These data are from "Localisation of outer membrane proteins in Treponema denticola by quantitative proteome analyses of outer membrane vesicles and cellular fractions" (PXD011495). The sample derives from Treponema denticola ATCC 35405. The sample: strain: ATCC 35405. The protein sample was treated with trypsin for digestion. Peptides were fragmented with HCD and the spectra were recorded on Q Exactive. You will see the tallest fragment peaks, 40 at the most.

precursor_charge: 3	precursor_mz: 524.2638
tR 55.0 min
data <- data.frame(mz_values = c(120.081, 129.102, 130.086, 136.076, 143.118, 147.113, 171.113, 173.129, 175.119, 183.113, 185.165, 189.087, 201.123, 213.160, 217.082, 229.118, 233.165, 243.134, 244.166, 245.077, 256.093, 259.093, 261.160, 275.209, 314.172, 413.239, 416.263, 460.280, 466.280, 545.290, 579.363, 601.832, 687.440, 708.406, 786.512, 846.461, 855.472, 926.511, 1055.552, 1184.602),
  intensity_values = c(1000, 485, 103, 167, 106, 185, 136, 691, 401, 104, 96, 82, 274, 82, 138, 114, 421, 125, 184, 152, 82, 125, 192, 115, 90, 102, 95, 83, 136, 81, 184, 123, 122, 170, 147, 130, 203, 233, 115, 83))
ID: LGSEEEAFELYKR
Confidence in the match: 99%
Modifications: none | Molecular formula: C70H107N17O24 | Calculated mass: 1569.7675 Da | Error: +1.3 ppm | Share of listed intensity explained: 38% | Cleavages seen: 9 of 12 | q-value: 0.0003 | Protein match: Uncharacterized protein (TDE_0938, Q73P61) | Residues: 338-350 | Measured neutral mass: 1569.770 Da | Residues whose order the peaks leave open: L1-G2, S3-E4, Y11-K12
Interpreted peaks:
- imm F, 120.08
- y1, 175.12
- y7, 926.51
- y6, 855.47
- y4, 579.36
- y5, 708.41
- imm Y, 136.08
- b2, 171.11
- y3, 466.28
- y8, 1055.55
- a2, 143.12
- y9, 1184.60